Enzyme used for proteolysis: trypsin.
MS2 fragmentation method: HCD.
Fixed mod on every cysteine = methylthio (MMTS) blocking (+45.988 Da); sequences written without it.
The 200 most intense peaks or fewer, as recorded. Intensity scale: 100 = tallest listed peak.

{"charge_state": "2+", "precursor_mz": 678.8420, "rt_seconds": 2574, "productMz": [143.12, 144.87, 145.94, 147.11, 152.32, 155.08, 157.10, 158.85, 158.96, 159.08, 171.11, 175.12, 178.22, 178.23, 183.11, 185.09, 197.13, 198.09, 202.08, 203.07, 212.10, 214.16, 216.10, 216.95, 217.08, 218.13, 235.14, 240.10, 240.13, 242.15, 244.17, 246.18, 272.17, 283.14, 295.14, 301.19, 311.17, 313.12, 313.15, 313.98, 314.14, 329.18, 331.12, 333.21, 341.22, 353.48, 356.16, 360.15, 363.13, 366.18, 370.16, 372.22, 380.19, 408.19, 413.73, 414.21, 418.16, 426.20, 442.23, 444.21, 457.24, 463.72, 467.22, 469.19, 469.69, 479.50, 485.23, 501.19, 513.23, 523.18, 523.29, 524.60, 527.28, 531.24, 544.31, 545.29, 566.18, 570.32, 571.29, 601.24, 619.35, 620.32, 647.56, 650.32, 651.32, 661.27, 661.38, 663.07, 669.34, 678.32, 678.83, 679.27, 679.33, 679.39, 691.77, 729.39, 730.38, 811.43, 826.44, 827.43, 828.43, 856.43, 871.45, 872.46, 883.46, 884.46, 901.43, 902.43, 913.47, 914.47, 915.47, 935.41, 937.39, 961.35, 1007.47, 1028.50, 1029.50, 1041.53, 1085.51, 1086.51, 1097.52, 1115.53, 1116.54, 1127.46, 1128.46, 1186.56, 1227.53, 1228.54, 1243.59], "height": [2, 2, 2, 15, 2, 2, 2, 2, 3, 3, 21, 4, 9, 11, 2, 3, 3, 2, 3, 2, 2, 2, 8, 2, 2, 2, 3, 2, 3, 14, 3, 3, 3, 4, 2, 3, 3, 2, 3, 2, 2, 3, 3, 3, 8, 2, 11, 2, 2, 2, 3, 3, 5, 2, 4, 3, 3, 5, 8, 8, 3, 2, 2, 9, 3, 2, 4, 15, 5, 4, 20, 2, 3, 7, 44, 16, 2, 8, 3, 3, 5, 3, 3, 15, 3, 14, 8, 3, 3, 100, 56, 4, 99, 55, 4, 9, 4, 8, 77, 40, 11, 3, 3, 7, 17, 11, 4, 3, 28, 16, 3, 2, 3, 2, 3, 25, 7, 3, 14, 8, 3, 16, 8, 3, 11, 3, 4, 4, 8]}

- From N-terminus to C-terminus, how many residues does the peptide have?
  Residues: 14.

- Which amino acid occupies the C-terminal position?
  Lysine, written K.

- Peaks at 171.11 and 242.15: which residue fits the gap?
  The match is alanine (A): gap 71.04, residue mass 71.04.

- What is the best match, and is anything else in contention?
  1. LGASN(deam)SPGQPNSVK: 99%

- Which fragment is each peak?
  y8 826.44
y5 544.31
y9 913.47
y10 1028.50
b2 171.11
y11 1115.53
y9 13C 914.47
y1 147.11
b3 242.15
y7 729.39
b5 444.21
y11 13C 1116.54
internal GAS 216.10
y13 1243.59
y10 13C 1029.50
b6 531.24
internal PGQP 380.19
b6-H2O 513.23
b5-H2O 426.20
internal PGQ 283.14
y8 2+ 413.73
internal AS 159.08
b4-H2O 311.17
b4 329.18
y12 1186.56
internal SP 185.09
internal GASN(deam) 331.12
y11-H2O 1097.52
y3 333.21
y9 2+ 457.24
y5-NH3 527.28
internal NS 202.08
a4 301.19
y2 246.18
internal PN 212.10
a3 214.16
internal SN(deam) 203.07
internal GAS-H2O 198.09
a2 143.12
internal PG 155.08
internal SP-CO 157.10